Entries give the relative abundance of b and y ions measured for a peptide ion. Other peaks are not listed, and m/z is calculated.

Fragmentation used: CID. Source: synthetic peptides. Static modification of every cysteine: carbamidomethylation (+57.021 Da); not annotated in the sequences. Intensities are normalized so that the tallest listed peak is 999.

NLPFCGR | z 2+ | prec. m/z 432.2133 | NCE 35
	175.12: 5 (y1)
	228.13: 324 (b2)
	232.14: 3 (y2)
	270.12: 1 (y4 2+)
	318.65: 291 (y5 2+)
	325.19: 9 (b3)
	375.19: 15 (y6 2+)
	392.17: 5 (y3)
	472.26: 2 (b4)
	539.24: 9 (y4)
	632.29: 3 (b5)
	636.29: 999 (y5)
	689.31: 1 (b6)
	749.38: 2 (y6)

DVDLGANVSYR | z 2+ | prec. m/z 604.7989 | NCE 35
	175.12: 17 (y1)
	215.10: 95 (b2)
	330.13: 370 (b3)
	338.18: 198 (y2)
	355.19: 3 (y6 2+)
	383.70: 7 (y7 2+)
	425.21: 394 (y3)
	440.24: 26 (y8 2+)
	443.21: 296 (b4)
	497.75: 249 (y9 2+)
	500.24: 128 (b5)
	524.28: 131 (y4)
	547.29: 23 (y10 2+)
	571.27: 214 (b6)
	638.33: 280 (y5)
	685.32: 71 (b7)
	709.36: 211 (y6)
	766.38: 999 (y7)
	784.38: 306 (b8)
	871.42: 167 (b9)
	879.47: 178 (y8)
	994.50: 285 (y9)
	1034.48: 29 (b10)

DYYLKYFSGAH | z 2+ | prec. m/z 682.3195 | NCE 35
	227.11: 42 (y2)
	279.10: 215 (b2)
	284.14: 77 (y3)
	341.15: 14 (y6 2+)
	342.17: 29 (b5 2+)
	371.17: 217 (y4)
	405.20: 79 (y7 2+)
	442.16: 585 (b3)
	461.74: 69 (y8 2+)
	497.24: 42 (b7 2+)
	518.24: 276 (y5)
	543.27: 486 (y9 2+)
	555.24: 194 (b4)
	569.27: 130 (b9 2+)
	604.78: 129 (b10 2+)
	624.81: 999 (y10 2+)
	809.39: 852 (y7)
	846.40: 191 (b6)
	922.48: 531 (y8)
	993.47: 106 (b7)
	1080.50: 59 (b8)
	1085.54: 155 (y9)
	1137.53: 49 (b9)
	1208.56: 283 (b10)
	1248.60: 4 (y10)

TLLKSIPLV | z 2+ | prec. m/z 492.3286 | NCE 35
	215.14: 351 (b2)
	231.17: 38 (y2)
	328.22: 973 (y3)
	377.25: 496 (b7 2+)
	385.26: 12 (y7 2+)
	433.79: 781 (b8 2+)
	441.31: 39 (y4)
	456.32: 35 (b4)
	528.34: 39 (y5)
	543.35: 33 (b5)
	656.43: 857 (y6)
	753.49: 55 (b7)
	769.52: 999 (y7)
	866.57: 693 (b8)
	882.60: 3 (y8)